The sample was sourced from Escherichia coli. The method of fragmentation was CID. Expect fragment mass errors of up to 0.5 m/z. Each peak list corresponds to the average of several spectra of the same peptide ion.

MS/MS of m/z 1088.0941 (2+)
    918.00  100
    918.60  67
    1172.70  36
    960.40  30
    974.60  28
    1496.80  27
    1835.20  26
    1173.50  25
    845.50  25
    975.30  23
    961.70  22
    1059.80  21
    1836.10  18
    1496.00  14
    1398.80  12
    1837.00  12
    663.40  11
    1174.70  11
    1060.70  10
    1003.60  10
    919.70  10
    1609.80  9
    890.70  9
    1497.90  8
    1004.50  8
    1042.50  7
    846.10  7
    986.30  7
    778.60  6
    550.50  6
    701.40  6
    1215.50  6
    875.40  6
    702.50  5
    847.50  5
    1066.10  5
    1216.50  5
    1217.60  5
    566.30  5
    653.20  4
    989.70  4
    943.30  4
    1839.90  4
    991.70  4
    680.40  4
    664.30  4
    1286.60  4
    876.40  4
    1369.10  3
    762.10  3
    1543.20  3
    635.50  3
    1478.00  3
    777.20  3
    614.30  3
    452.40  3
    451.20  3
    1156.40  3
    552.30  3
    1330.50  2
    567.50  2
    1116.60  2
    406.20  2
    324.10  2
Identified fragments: [(918.00, "y16++"), (1172.70, "y10"), (960.40, "y8"), (974.60, "y17++"), (1835.20, "y16"), (1173.50, "y10 13C"), (845.50, "y7"), (1059.80, "y9"), (1836.10, "y16 13C"), (1496.00, "y13"), (1398.80, "y12"), (663.40, "b6-NH3"), (1060.70, "y9 13C"), (1003.60, "b9"), (1609.80, "y14"), (890.70, "b8"), (1004.50, "b9 13C"), (1042.50, "y9-NH3"), (701.40, "y5"), (566.30, "b5"), (680.40, "b6"), (664.30, "b6-NH3 13C"), (1478.00, "y13-H2O"), (614.30, "y4"), (451.20, "y3"), (1116.60, "b10"), (324.10, "b3-NH3")]
Top hit: VQIPQNPLILVDGSSYLYR
Confidence: 99%
Mods: none; Calculated mass: 2174.1736 Da; Explained intensity: 59%; Cleavages seen: 13 of 18; Protein match: DNA polymerase I (polA, P00582); Position in protein: 2-20